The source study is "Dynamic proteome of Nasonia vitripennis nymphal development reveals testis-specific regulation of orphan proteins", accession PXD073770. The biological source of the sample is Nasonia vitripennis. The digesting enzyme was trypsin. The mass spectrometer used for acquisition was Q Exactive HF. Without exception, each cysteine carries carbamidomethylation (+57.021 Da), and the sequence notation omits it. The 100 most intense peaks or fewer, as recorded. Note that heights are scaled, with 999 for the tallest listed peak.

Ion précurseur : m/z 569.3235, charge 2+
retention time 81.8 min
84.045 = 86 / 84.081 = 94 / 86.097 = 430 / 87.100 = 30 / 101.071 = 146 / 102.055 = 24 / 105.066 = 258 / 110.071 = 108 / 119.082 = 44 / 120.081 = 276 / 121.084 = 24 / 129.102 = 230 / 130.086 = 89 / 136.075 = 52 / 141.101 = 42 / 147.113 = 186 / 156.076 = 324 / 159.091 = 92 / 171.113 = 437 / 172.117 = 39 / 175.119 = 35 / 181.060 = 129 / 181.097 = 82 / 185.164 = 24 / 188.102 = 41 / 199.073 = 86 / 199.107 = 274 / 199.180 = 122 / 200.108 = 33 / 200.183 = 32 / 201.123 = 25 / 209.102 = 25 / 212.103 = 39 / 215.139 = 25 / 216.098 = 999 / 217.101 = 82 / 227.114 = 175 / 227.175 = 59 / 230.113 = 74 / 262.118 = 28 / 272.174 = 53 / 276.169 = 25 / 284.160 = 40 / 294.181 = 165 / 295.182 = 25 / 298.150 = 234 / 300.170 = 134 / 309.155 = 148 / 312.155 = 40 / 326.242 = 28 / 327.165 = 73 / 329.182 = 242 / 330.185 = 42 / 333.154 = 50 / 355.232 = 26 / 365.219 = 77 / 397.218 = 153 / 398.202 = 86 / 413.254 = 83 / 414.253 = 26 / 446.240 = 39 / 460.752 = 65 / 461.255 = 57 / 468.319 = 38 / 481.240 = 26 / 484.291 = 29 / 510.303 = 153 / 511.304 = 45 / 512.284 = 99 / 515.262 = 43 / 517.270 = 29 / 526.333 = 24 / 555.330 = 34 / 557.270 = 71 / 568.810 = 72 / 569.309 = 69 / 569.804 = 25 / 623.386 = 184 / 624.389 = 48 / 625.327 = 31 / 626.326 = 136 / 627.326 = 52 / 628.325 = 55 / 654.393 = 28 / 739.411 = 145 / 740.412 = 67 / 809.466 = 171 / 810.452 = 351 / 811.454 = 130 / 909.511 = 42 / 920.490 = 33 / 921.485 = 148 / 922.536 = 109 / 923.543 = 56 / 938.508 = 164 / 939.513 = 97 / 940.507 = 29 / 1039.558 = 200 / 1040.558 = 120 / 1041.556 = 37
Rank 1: SQLWLLVAAH - 0.99
PTMs: none; Calculated monoisotopic mass: 1136.6342 Da; Precursor error: -1.6 ppm; Bond coverage: 8 of 9; Protein: Uncharacterized protein (100123179, A0A7M7G9G1); Observed mass: 1136.632 Da; Order not fixed by the main ion series: S1-Q2
Peaks accounted for:
84.045,Q-NH3 immonium
86.097,L/I immonium
87.100,L/I immonium isotope
101.071,Q immonium
110.071,H immonium
156.076,y1+
159.091,W immonium
188.102,a2+
199.073,b2-NH3+
209.102,y2-H2O+
216.098,b2+
217.101,b2+ isotope
227.114,y2+
298.150,y3+
312.155,b3-NH3+
326.242,int(LLV)
329.182,b3+
330.185,b3+ isotope
355.232,int(LVAA)
397.218,y4+
413.254,int(LWL)
414.253,int(LWL) isotope
510.303,y5+
511.304,y5+ isotope
515.262,b4+
623.386,y6+
624.389,y6+ isotope
809.466,y7+